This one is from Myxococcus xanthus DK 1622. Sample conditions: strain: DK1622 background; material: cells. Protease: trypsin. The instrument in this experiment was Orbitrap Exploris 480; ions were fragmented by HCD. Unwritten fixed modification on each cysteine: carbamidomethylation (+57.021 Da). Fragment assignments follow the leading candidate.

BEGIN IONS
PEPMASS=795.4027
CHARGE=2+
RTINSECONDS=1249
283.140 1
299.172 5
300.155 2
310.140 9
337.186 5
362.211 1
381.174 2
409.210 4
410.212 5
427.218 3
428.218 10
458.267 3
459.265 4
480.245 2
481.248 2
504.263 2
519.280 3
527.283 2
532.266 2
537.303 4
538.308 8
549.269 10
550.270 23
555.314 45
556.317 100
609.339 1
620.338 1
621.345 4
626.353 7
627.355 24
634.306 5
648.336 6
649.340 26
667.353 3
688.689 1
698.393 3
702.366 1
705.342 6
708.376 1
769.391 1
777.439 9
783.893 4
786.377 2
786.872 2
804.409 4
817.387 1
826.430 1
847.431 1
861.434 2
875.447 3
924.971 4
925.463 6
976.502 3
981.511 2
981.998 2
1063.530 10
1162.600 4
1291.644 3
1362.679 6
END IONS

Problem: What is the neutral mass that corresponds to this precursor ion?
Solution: 1588.791 Da, obtained as 2 × (m/z − 1.00728).

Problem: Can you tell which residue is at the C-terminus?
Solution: Lysine (K)

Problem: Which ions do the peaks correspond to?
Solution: y5 (519.280), y6 +N(deam) (634.306), y7 +A (705.342), y8 +V (804.409), y9 +A (875.447), y10 +T (976.502), y11 +S (1063.530), y11 2+ (532.266), y12 +V (1162.600), y13 +E (1291.644), y14 +A (1362.679), b3 +NIA (299.172), b4 +E (428.218), b5 +V (527.283), y10-NH3 2+ (480.245)

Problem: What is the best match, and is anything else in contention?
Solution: NIAEVSTAVAN(deam)GDLSK
Confidence in the match: 0.98

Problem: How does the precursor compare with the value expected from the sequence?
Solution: Error -2.3 ppm vs. calculated m/z 795.4045.

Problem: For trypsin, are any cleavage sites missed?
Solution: There are none.